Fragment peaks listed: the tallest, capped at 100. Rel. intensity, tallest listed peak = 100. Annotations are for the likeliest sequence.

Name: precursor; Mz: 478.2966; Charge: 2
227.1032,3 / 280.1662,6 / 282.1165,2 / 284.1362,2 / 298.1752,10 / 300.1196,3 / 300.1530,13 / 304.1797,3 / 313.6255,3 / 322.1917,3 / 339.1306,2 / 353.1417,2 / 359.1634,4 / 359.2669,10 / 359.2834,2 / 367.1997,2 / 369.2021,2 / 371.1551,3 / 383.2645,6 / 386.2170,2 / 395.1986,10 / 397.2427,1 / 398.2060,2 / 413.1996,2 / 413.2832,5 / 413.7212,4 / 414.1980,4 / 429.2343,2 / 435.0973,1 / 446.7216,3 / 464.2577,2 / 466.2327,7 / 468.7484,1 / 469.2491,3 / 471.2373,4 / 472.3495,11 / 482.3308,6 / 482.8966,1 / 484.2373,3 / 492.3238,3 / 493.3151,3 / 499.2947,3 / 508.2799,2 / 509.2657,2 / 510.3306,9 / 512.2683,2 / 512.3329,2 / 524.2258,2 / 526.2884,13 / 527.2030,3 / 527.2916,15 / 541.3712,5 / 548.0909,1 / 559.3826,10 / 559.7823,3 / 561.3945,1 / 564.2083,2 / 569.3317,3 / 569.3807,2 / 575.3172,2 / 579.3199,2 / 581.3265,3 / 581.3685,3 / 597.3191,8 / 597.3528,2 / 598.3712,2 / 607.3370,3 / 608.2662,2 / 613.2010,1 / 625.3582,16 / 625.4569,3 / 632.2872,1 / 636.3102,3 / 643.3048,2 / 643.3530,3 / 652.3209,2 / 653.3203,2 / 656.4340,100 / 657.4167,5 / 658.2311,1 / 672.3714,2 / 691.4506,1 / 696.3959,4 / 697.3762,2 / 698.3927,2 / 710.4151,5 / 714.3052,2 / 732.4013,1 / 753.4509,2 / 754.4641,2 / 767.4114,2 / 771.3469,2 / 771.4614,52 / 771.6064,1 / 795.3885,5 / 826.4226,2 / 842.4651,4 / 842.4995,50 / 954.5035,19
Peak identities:
y3: 359.2669
y4: 472.3495
y5: 559.3826
y6: 656.4340
y7: 771.4614
y8: 842.4995
b3: 300.1530
b5: 484.2373
b6: 597.3191
b7: 710.4151
y5-H2O: 541.3712
y7-H2O: 753.4509
b5-H2O: 466.2327
b6-H2O: 579.3199
a6: 569.3317
PSL-H2O internal: 280.1662
PSL internal: 298.1752
DPS internal: 300.1196
ADPS internal: 371.1551
PSLLV internal: 510.3306
Proposed peptide: LADPSLLVK (high, 99%)
Chemical formula: C44H78N10O13; Precursor mass error: +3.8 ppm; Share of listed intensity explained: 55%; Source protein: PmbA (pmbA, Q579N4); Order taken from the database: V8-K9

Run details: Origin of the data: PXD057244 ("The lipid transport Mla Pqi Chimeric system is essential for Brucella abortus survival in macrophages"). The sample comes from Brucella abortus. Sample details: material: cell lysate; extract: Strep-tag affinity pull-down of MpcA (MagStrep XT beads). The protease here was trypsin. Mass spectrometer used: timsTOF Pro.